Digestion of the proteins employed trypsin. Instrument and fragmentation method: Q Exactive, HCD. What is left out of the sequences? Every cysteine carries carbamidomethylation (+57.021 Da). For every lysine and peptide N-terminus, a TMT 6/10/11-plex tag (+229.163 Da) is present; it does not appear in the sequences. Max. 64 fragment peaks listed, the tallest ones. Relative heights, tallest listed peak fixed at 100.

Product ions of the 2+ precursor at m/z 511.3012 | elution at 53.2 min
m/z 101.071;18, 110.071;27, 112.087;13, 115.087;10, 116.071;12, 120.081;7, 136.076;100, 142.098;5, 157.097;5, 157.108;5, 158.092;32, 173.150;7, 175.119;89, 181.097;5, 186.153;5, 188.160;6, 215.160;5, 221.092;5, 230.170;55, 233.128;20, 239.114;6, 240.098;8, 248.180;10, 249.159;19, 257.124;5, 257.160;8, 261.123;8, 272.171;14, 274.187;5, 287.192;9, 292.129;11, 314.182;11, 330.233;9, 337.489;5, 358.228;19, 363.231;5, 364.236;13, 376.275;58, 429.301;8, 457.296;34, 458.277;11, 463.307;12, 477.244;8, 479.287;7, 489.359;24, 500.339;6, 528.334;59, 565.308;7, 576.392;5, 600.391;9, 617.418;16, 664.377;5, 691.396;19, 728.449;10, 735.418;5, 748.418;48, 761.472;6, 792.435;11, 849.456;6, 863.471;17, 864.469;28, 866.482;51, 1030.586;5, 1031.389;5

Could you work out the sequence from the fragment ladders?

The precursor at m/z 511.3012 with charge 2+ has a neutral mass of 1020.588 Da.

y-ion series, C-terminus onward, starting at 19.018 (water plus a proton):
y1 175.119: +156.101 = R
y2 274.187: +99.068 = V
y(n) 565.308: +291.121 = perhaps Q + Y (order unknown)
y(n) 664.377: +99.069 = V
y(n) 735.418: +71.041 = A
From the final y ion to the full peptide (MH+): 286.18 = G with the terminal +229.16

In the b series, reading runs from the N-terminus and begins at a proton (1.007):
b1 287.192: +286.185 = G with the terminal +229.16
b2 358.228: +71.036 = A
b3 457.296: +99.068 = V
b4 528.334: +71.038 = A
b5 691.396: +163.062 = Y
b6 748.418: +57.022 = G
From the last b ion to the whole peptide (MH+ - H2O): 255.17 = perhaps R + V (order unknown)

We match the spectrum to GAVAYGVR, calculated mass 1020.592 Da.

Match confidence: 99%
Assignments:
112.087  R-NH3 immonium
136.076  Y immonium
157.097  int. GV
157.108  y1-H2O
158.092  y1-NH3
175.119  y1
221.092  int. YG
230.170  tag ion
257.160  y2-NH3
274.187  y2
287.192  b1
292.129  int. AYG
314.182  y3-NH3
330.233  a2
358.228  b2
429.301  a3
457.296  b3
477.244  y4-NH3
500.339  a4
528.334  b4
565.308  y5
664.377  y6
691.396  b5
735.418  y7
748.418  b6